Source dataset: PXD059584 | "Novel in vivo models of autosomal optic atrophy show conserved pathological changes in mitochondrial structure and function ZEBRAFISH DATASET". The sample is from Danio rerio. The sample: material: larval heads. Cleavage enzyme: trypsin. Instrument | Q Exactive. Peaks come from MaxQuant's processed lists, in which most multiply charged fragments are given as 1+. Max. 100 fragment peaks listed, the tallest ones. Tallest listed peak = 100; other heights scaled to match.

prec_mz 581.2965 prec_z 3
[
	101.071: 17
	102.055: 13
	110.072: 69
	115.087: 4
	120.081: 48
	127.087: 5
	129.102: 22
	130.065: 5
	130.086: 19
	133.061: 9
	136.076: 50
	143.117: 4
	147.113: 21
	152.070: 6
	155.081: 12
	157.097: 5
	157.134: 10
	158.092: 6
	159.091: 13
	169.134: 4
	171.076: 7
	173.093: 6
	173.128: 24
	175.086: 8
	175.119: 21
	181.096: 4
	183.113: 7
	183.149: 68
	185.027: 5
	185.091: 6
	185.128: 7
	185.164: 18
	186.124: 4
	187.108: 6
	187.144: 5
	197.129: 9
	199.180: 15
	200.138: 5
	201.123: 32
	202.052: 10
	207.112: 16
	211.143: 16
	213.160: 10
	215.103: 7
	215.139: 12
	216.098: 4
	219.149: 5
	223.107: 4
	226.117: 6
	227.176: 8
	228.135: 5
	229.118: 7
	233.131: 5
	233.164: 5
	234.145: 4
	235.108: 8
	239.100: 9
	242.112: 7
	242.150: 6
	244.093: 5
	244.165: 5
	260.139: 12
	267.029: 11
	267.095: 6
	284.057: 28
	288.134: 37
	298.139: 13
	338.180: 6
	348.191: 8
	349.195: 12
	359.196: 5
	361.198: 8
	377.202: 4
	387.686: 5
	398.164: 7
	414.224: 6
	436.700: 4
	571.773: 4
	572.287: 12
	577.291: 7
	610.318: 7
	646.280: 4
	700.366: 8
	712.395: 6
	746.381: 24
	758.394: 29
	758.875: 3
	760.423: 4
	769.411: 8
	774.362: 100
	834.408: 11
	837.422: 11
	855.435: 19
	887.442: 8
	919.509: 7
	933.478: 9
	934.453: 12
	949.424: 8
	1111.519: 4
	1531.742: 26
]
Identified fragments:
- 102.06: immonium E
- 110.07: immonium H
- 120.08: immonium F
- 129.10: y1-18
- 130.09: y1-17
- 147.11: y1
- 183.15: a2
- 211.14: b2
- 338.18: int SHL
- 359.20: y3-18
- 377.20: y3
- 387.69: y7^2
- 398.16: int PGNE
- 700.37: b7-18
- 774.36: y7
- 837.42: b8-18
- 855.44: b8
- 887.44: y8
- 1531.74: y14
Candidates:
1) PLTTAFSHLPGNETEK, 85%
2) another sequence or form, 15%
Modified residues: none; Molecular formula: C77H120N20O26; Calculated mass: 1740.8683 Da; Precursor mass error: -0.3 ppm; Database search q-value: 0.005; Taxon: Danio rerio; Order not shown by the fragments: P1-L2, T3-H8, P10-E13, T14-E15